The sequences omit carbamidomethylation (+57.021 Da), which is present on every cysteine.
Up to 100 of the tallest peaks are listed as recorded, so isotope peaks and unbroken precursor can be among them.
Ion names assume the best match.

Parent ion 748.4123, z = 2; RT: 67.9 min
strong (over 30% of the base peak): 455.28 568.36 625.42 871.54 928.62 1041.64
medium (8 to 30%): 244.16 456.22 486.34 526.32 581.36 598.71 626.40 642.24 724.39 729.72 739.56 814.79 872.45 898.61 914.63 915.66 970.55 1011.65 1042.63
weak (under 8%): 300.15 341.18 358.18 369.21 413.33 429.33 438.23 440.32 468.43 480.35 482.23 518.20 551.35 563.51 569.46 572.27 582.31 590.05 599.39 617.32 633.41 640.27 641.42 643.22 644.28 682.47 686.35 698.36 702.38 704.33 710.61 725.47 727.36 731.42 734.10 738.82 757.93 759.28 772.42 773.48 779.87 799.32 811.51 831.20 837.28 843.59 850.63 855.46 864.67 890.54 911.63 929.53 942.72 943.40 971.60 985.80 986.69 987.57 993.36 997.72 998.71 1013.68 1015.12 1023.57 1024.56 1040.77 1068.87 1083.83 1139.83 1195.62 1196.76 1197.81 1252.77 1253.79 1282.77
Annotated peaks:
y4: 455.28
b10: 1041.64
b9: 928.62
y5: 568.36
y6: 625.42
b8: 871.54
b10 13C: 1042.63
y4 13C: 456.22
y7: 724.39
precursor-H2O++: 739.56
y6 13C: 626.40
b8 13C: 872.45
y2: 244.16
b5: 526.32
y9: 970.55
b9 13C: 929.53
y11: 1196.76
b12: 1252.77
b7: 772.42
y5 13C: 569.46
b4: 413.33
b12 13C: 1253.79
b6: 641.42
y8: 855.46
y11 13C: 1197.81
y9 13C: 971.60
y4-NH3: 438.23
b10-H2O: 1023.57
b3: 300.15
y3-NH3: 341.18
y7 13C: 725.47
b10-H2O 13C: 1024.56
y3: 358.18
y5-NH3: 551.35
Best candidate: AVELLDMVGIPNPK
Match confidence: firm
Other candidates: none close
Chemical formula: C67H114N16O20S; Mass error: -1.0 ppm; Backbone bonds with an ion: 10 of 13; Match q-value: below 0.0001; Precursor neutral mass: 1494.810 Da; Order taken from the database: A1-E3, P13-K14

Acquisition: Species sampled: Cutibacterium granulosum DSM 20700. Digest: trypsin. Data were collected with CID fragmentation on Orbitrap Fusion Lumos. Fragments were measured at unit resolution, so match them within 0.5 m/z.